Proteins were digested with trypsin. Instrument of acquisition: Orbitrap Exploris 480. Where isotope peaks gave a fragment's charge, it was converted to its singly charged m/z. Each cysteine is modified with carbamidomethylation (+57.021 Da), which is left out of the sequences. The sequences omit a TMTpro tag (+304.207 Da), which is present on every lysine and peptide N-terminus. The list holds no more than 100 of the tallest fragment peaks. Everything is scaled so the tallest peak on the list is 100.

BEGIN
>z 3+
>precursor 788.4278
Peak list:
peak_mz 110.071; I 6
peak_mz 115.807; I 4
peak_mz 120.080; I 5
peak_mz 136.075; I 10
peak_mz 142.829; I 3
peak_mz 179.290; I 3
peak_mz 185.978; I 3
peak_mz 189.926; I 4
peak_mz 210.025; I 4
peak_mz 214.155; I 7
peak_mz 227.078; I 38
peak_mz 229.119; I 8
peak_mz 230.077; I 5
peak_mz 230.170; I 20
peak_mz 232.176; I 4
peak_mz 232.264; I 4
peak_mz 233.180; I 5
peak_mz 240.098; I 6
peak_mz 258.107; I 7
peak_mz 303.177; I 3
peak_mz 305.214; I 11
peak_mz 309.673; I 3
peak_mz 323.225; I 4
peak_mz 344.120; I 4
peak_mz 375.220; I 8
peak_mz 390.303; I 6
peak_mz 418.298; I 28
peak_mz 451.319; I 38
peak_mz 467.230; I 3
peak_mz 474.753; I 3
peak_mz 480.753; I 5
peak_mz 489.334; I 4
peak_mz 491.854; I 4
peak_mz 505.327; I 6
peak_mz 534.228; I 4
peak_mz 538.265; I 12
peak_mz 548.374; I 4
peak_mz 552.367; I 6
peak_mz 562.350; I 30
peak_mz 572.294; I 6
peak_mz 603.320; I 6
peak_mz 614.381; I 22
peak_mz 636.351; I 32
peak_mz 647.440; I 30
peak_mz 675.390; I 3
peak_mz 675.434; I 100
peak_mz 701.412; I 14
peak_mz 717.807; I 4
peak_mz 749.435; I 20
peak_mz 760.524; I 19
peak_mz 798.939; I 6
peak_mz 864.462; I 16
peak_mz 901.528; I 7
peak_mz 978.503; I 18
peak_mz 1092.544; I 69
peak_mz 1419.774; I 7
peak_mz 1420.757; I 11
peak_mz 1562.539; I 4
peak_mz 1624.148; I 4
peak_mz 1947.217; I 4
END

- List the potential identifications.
  TTEIDNNIEQISSYK [99%]

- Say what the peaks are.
  immonium Y at 136.075 | tag ion at 305.214 | int DNN at 344.120 | y1+ at 451.319 | y2+ at 614.381 | b3+ at 636.351 | y3+ at 701.412 | b4+ at 749.435 | b5+ at 864.462 | y5+ at 901.528 | b6+ at 978.503 | b7+ at 1092.544

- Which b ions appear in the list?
  b3, b4, b5, b6 and b7.

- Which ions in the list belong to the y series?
  y1, y2, y3 and y5.

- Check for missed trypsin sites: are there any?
  Count: 0.

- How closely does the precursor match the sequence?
  The calculated m/z is 788.4244, so the error is +4.3 ppm.